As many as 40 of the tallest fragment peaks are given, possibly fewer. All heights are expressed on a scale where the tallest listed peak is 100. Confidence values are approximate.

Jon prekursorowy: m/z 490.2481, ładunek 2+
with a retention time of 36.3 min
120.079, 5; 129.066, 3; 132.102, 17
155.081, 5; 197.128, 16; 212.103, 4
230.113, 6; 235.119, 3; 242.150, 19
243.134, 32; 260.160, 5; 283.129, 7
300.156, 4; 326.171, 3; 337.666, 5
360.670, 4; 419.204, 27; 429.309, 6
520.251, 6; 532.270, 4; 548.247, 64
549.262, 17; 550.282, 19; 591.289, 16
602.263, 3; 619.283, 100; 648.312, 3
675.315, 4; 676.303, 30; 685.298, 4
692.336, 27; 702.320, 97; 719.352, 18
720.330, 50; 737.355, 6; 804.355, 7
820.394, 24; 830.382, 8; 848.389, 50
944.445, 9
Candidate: RFDEATQL [99%]
Chemical formula: C42H66N12O15
Mass error: +4.7 ppm
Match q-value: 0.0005
Measured neutral mass: 978.482 Da
Order not shown by the fragments: R1-D3
Matched peaks:
| m/z | ion |
|---|---|
| 120.079 | imm. F |
| 132.102 | y1+ |
| 212.103 | internal-TQ-H2O |
| 230.113 | internal-TQ |
| 242.150 | y2-H2O+ |
| 243.134 | y2-NH3+ |
| 260.160 | y2+ |
| 360.670 | b6++ |
| 419.204 | b3+ |
| 520.251 | a4+ |
| 548.247 | b4+ |
| 591.289 | a5+ |
| 619.283 | b5+ |
| 692.336 | a6+ |
| 702.320 | b6-H2O+ |
| 720.330 | b6+ |
| 820.394 | a7+ |
| 830.382 | b7-H2O+ |
| 848.389 | b7+ |

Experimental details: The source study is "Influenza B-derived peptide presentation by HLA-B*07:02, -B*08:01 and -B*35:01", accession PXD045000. Sample organism: Homo sapiens. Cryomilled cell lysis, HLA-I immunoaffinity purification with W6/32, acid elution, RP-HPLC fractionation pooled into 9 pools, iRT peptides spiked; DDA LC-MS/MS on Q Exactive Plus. Experimental condition: strain: C1R.B*35:01; material: B-lymphoblastoid cells; genotype: transfected with HLA-B*35:01; treatment: uninfected; extract: HLA class I peptides immunopurified with W6/32 antibody; fraction: pool 4. Peptides analyzed as is, no protease digest.